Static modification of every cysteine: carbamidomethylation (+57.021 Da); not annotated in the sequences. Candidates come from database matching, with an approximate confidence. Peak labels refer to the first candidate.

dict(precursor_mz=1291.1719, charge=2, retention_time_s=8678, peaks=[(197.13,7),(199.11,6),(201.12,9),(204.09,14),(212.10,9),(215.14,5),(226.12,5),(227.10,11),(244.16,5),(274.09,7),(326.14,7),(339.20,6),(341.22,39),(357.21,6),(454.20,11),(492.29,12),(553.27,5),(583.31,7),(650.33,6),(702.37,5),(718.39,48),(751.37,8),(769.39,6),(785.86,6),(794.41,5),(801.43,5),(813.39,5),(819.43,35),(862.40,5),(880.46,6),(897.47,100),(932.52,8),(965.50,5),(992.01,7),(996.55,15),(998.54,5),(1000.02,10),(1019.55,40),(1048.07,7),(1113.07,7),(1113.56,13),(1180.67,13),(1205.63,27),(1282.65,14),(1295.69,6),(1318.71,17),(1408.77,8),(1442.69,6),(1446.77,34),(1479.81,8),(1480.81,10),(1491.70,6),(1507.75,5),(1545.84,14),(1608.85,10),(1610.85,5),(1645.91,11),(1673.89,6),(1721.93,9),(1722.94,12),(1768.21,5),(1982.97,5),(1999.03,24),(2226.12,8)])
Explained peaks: y4+ (492.29); y6+ +PE (718.39); y7+ +T (819.43); y8+ +I (932.52); y9+ +S (1019.55); y10+ +W (1205.63); y11+ +L (1318.71); y12+ +Q (1446.77); y13+ +V (1545.84); y14+ +Q (1673.89); y17+ +PNN (1999.03); y17++ (1000.02); y19++ +PE (1113.07); b4+ (357.21); b6+ +PE (583.31); b8+ +PN (794.41); y7-H2O+ (801.43); b4-H2O+ (339.20); parent-NH3++ (1282.65); int. IT-H2O (197.13); int. TP (199.11); int. LS (201.12); int. PN (212.10); int. IT (215.14); int. PE (227.10); int. PNN (326.14); int. VQL (341.22); int. PNNQ (454.20); int. PNNQV (553.27); y19++ isotope (1113.56)
Proposed sequence: VGLSPEPNNQVQLWSITPEGFIR
Reliability: high, 99%
Mods: none; Mass error: -1.7 ppm; Explained intensity: 57%; Cleavages seen: 13 of 22; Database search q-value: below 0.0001; Order not shown by the fragments: V1-S4, P5-E6, P7-N8, P18-E19, G20-R23

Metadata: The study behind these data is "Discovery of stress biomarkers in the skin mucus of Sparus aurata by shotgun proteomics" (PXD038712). This one is from Sparus aurata. Sample details: material: skin mucus; treatment: hypoxia. Proteins were digested with trypsin. What were the spectra measured on? Q Exactive.